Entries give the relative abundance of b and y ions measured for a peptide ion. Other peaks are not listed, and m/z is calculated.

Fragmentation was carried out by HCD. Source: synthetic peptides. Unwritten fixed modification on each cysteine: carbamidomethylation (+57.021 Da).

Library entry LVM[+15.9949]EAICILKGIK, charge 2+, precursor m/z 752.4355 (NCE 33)
    147.11 / 66 (y1)
    213.16 / 66 (b2)
    317.22 / 54 (y3)
    360.20 / 44 (b3)
    445.31 / 52 (y4)
    489.24 / 23 (b4)
    508.32 / 8 (y9(2+))
    558.40 / 33 (y5)
    560.27 / 25 (b5)
    646.36 / 76 (y11(2+))
    671.48 / 25 (y6)
    673.36 / 7 (b6)
    695.89 / 27 (y12(2+))
    831.51 / 100 (y7)
    944.60 / 83 (y8)
    1015.63 / 66 (y9)
    1144.68 / 76 (y10)
    1291.71 / 37 (y11)

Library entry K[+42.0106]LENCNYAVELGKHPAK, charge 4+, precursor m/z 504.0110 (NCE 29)
    147.11 / 22 (y1)
    218.15 / 5 (y2)
    264.14 / 5 (b4(2+))
    284.20 / 35 (b2)
    315.20 / 46 (y3)
    319.19 / 2 (y6(2+))
    326.86 / 6 (y9(3+))
    344.16 / 8 (b5(2+))
    375.73 / 26 (y7(2+))
    401.18 / 3 (b6(2+))
    404.90 / 3 (y11(3+))
    413.24 / 30 (b3)
    440.26 / 35 (y8(2+))
    452.26 / 19 (y4)
    482.71 / 8 (b7(2+))
    489.79 / 100 (y9(2+))
    525.31 / 89 (y10(2+))
    527.28 / 39 (b4)
    580.36 / 3 (y5)
    606.84 / 50 (y11(2+))
    637.38 / 42 (y6)
    663.86 / 13 (y12(2+))
    687.31 / 21 (b5)
    750.46 / 37 (y7)
    801.36 / 27 (b6)
    879.50 / 26 (y8)
    978.57 / 6 (y9)

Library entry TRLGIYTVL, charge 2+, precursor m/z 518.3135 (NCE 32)
    132.10 / 28 (y1)
    231.17 / 21 (y2)
    258.16 / 4 (b2)
    352.71 / 2 (b6(2+))
    371.24 / 1 (b3)
    403.23 / 11 (b7(2+))
    428.26 / 4 (b4)
    541.35 / 35 (b5)
    704.41 / 40 (b6)
    778.47 / 8 (y7)
    805.46 / 100 (b7)
    904.53 / 31 (b8)

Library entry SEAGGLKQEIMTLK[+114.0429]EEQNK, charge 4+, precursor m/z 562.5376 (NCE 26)
    147.11 / 14 (y1)
    217.08 / 80 (b2)
    261.16 / 18 (y2)
    288.12 / 9 (b3)
    389.21 / 7 (y3)
    445.22 / 16 (y6(2+))
    450.72 / 6 (b9(2+))
    501.76 / 11 (y7(2+))
    507.27 / 3 (b10(2+))
    518.26 / 11 (y4)
    552.29 / 15 (y8(2+))
    616.00 / 4 (y14(3+))
    617.81 / 18 (y9(2+))
    635.00 / 10 (y15(3+))
    647.30 / 34 (y5)
    654.01 / 27 (y16(3+))
    674.35 / 12 (y10(2+))
    677.69 / 100 (y17(3+))
    720.70 / 11 (y18(3+))
    738.87 / 6 (y11(2+))
    802.90 / 5 (y12(2+))
    889.44 / 31 (y6)
    900.44 / 8 (b9)
    1002.52 / 9 (y7)
    1103.57 / 11 (y8)